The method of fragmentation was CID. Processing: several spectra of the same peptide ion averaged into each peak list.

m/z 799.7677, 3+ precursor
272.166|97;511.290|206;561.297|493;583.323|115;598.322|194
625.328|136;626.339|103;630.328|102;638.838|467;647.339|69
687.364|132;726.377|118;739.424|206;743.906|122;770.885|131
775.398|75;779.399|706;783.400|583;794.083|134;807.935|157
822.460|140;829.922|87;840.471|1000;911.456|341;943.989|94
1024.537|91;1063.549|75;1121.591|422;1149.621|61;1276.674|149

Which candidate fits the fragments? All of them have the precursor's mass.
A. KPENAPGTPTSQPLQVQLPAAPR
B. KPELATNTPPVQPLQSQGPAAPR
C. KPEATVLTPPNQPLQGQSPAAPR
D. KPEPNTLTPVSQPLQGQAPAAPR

C fits best.

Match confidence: confident
Peak assignments: 272.17: y2, 511.29: y5, 561.30: y11^2+, 598.32: y6, 625.33: y12^2+, 626.34: b6, 630.33: b12-NH3^2+, 638.84: b12^2+, 647.34: PPNQPL internal, 687.36: b13^2+, 726.38: y7, 739.42: b7, 743.91: b14^2+, 770.89: y15-NH3^2+, 779.40: y15^2+, 783.40: y8, 794.08: prec-NH3^3+, 807.94: b15^2+, 822.46: b8-H2O, 829.92: y16^2+, 840.47: b8, 911.46: y9, 943.99: b18^2+, 1024.54: y10, 1063.55: b21^2+, 1121.59: y11, 1276.67: b12